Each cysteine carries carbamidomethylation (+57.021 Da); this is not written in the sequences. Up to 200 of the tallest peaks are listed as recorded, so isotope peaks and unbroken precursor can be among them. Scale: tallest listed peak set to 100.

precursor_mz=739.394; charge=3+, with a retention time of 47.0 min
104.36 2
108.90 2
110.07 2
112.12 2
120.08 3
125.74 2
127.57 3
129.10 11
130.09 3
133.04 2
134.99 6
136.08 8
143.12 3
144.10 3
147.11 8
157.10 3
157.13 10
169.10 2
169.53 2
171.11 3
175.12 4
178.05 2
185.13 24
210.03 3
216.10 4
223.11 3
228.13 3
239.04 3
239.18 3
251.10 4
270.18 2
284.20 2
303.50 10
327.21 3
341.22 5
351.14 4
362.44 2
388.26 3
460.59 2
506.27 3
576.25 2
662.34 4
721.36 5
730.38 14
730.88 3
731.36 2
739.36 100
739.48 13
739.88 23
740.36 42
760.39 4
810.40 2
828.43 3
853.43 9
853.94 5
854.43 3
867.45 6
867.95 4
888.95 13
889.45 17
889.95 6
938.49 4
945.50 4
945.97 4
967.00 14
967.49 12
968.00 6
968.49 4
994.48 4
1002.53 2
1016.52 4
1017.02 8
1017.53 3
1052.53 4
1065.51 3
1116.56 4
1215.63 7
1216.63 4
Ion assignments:
| m/z | ion |
|---|---|
| 129.10 | y1-H2O+ |
| 130.09 | y1-NH3+ |
| 147.11 | y1+ |
| 157.13 | a2+ |
| 185.13 | b2+ |
| 228.13 | int AVG |
| 284.20 | b3+ |
| 341.22 | b4+ |
| 388.26 | y3+ |
| 760.39 | y7+ |
| 853.43 | y15++ |
| 853.94 | y15++ isotope |
| 854.43 | y15++ 2nd isotope |
| 888.95 | y16++ |
| 889.45 | y16++ isotope |
| 889.95 | y16++ 2nd isotope |
| 938.49 | y17++ |
| 967.00 | y18++ |
| 1002.53 | y9+ |
| 1016.52 | y19++ |
| 1017.02 | y19++ isotope |
| 1017.53 | y19++ 2nd isotope |
| 1116.56 | y10+ |
| 1215.63 | y11+ |
| 1216.63 | y11+ isotope |
Ranking:
1. IAVGVASNW(+3.99)VVNNKADADQIK - fairly confident, 85%
Modifications: oxidation to kynurenine on W9
Calculated monoisotopic mass: 2215.1597 Da
Explained intensity: 33%
Backbone bonds with an ion: 11 of 20
Protein match: ABC transporter substrate-binding protein (KB449_10490, A0ABT6TEX3)
Protein positions: 294-314
Observed mass: 2215.160 Da

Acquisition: The material is from Cohnella sp. Conditions of this sample: strain: 56 VKM B-36720; genome: JAZDQE000000000; material: culture supernatant (secretome); extract: in-gel tryptic digest. Enzyme: trypsin. MS2 spectra: HCD, acquired on Q Exactive HF.